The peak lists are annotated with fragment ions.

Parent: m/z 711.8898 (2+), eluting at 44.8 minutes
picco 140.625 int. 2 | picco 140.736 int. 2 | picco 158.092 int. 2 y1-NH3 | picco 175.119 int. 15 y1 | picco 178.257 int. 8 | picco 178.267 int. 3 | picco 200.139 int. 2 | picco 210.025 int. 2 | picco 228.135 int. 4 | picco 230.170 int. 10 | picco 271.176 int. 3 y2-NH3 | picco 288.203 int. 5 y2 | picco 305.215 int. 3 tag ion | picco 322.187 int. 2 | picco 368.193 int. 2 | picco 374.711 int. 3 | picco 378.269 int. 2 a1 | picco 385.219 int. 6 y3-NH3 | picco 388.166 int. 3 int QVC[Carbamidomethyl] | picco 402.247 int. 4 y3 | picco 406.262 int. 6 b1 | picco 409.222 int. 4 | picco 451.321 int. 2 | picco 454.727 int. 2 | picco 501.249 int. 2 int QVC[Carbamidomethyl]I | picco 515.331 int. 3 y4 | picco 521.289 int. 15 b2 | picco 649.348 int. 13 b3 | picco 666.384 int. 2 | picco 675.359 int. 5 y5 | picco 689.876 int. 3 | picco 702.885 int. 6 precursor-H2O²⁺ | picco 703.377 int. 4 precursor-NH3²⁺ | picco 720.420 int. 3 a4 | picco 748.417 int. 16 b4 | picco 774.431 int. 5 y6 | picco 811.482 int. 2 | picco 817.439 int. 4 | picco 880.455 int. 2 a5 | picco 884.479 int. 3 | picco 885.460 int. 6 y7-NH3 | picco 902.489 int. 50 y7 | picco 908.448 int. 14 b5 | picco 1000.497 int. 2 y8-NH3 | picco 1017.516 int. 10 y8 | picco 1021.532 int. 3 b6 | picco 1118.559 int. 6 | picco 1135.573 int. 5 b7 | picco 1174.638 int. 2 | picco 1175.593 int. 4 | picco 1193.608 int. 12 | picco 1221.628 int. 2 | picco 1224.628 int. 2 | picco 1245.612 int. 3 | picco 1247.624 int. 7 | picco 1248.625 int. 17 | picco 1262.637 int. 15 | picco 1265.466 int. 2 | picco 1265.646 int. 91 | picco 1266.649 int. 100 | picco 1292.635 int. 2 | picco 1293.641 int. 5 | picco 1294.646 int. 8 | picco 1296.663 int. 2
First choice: [TMTpro]-TDQVC[Carbamidomethyl]INLR
Estimated confidence: confident, 99%
PTMs: a TMTpro tag on the N-terminus and carbamidomethylation on C5
Elemental formula: C53[13C]7H104N16[15N]2O19S
Bonds covered: 8 of 8
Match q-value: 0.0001
Species: Mus musculus
Precursor neutral mass: 1421.765 Da
Stretches of unproven order: none

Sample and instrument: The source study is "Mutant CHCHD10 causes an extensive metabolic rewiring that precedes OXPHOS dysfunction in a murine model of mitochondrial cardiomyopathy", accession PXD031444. The sample analysed here came from Mus musculus. Conditions of this sample: material: heart. The proteins had been digested by trypsin. Tandem mass spectra were obtained on Orbitrap Fusion Lumos by means of HCD fragmentation.